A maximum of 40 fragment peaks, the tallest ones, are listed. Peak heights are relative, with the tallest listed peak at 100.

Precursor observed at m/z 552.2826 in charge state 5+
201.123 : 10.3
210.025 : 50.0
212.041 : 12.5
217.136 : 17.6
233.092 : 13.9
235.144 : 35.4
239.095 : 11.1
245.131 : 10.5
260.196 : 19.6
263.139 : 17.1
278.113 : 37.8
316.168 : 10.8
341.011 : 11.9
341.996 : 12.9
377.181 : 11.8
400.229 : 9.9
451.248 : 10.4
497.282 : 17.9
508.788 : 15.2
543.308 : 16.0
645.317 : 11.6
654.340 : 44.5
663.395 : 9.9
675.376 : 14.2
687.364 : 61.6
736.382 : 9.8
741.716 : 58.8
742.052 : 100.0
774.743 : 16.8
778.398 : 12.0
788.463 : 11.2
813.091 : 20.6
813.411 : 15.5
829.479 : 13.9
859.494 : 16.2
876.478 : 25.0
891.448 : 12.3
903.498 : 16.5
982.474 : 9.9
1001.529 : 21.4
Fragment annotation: {"260.196": "y2 +LK", "829.479": "y7", "1001.529": "y9 +GD", "654.340": "y17+++", "687.364": "y18+++ +V", "741.716": "y19+++ +Y", "774.743": "y20+++ +V", "377.181": "int YNV", "742.052": "y19+++ 13C"}
Best match: SAYNVYVAERFQEAKGDSPQEKLK, probable, 90%
Mods: none; Elemental formula: C122H189N33O40; Calculated monoisotopic mass: 2756.3770 Da; Precursor error: -0.1 ppm; Share of listed intensity explained: 41%; Bonds covered: 7 of 23; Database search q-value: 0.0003; Organism: Homo sapiens; Precursor neutral mass: 2756.377 Da

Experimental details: Species listed for the study: Homo sapiens and Mus musculus. Digest: trypsin. Data acquired on Q Exactive.